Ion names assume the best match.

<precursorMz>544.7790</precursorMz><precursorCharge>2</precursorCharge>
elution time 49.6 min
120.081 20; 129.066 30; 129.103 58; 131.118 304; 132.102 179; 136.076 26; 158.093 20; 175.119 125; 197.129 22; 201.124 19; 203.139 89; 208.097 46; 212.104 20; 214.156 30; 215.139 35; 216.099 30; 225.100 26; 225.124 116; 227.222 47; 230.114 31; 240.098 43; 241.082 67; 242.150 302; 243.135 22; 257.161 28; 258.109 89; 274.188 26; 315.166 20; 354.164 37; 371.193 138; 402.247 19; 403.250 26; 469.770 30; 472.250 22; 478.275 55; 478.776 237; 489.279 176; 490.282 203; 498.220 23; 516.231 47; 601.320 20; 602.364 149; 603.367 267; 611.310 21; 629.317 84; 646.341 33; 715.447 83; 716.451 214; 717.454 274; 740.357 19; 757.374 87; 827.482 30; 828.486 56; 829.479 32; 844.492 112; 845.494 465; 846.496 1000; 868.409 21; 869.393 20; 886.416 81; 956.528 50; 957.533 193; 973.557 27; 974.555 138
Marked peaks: 132.102 is y1; 203.139 is y2; 498.220 is b4-H2O; 516.231 is b4; 601.320 is a5; 611.310 is b5-H2O; 629.317 is b5; 757.374 is b6; 868.409 is b7-H2O; 869.393 is b7-NH3; 886.416 is b7
Candidates, best first:
1. KEEELQEAL	0.90
Modifications: none; Bonds covered: 5 of 8; Protein: Myosin-9 isoform X1 (myh9b, A0AC58J082); Measured neutral mass: 1087.543 Da; Cleavage: one end was not made by the enzyme

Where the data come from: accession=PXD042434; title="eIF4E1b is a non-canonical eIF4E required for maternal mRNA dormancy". Taxon: Danio rerio. The sample was digested using trypsin. Fragmentation was carried out by HCD.